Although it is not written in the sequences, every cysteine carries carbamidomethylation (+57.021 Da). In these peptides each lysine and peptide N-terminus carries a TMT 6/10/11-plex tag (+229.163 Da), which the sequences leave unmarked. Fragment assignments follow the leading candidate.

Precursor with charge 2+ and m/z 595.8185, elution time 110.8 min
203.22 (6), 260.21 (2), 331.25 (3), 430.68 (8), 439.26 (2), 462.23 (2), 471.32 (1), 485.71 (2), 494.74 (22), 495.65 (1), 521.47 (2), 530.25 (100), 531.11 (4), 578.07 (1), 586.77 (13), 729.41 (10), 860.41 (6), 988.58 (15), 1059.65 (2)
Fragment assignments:
| m/z | ion |
|---|---|
| 203.22 | y2 +AL |
| 331.25 | y3 +Q |
| 462.23 | y4 +M |
| 471.32 | b2 +QL |
| 729.41 | b4 +EE |
| 860.41 | b5 +M |
| 988.58 | b6 +Q |
| 1059.65 | b7 +A |
| 586.77 | precursor-H2O++ |
Putative peptide: QLEEMQAL (firm)
Molecular formula: C48[13C]4H88N11[15N]O17S; Cleavages seen: 5 of 7; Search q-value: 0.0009; Source protein: PUB domain-containing protein (PAPYR_6778, A0ABQ8UED5); Position in protein: 64-71; Organism: Paratrimastix pyriformis; Cleavage: one end was not made by the enzyme

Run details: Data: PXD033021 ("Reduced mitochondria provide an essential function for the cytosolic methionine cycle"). Species: Paratrimastix pyriformis. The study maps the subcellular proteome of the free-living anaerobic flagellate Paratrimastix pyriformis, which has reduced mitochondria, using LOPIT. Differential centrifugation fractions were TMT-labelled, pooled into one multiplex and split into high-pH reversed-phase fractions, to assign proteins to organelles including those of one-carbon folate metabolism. Protease used: trypsin. How were the spectra acquired? On Orbitrap Fusion, using CID. The fragment scans are low resolution (about ±0.5 m/z).